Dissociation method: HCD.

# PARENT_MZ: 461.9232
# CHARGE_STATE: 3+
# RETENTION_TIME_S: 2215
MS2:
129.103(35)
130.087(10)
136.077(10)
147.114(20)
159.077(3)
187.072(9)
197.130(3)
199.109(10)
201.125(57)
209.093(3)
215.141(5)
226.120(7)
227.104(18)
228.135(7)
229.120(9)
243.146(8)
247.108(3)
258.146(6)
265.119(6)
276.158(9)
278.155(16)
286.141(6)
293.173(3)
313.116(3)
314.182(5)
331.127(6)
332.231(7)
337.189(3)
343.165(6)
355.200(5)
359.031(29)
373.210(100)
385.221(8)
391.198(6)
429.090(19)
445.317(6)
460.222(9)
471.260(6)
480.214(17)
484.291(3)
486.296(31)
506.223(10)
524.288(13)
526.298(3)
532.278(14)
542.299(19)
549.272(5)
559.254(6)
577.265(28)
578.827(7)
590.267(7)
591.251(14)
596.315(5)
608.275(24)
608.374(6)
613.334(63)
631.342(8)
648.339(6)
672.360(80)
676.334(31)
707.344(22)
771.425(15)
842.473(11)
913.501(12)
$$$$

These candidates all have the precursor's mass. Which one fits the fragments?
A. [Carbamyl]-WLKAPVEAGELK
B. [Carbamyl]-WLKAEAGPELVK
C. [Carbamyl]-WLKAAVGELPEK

Answer: C
The b and y ions that match come to 5 for A, 4 for B and 11 for C.

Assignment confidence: good, 90%
Labelled peaks:
  147.114 y1+
  276.158 y2+
  373.210 y3+
  486.296 y4+
  672.360 y6+
  771.425 y7+
  842.473 y8+
  913.501 y9+
  542.299 b4+
  613.334 b5+
  385.221 b7++
  129.103 y1-H2O+
  130.087 y1-NH3+
  258.146 y2-H2O+
  355.200 y3-H2O+
  524.288 b4-H2O+
  596.315 b5-NH3+
  159.077 int(GE-CO)
  187.072 int(GE)
  199.109 int(PE-CO)
  209.093 int(PE-H2O)
  227.104 int(PE)
  228.135 int(AVG)
  286.141 int(VGE)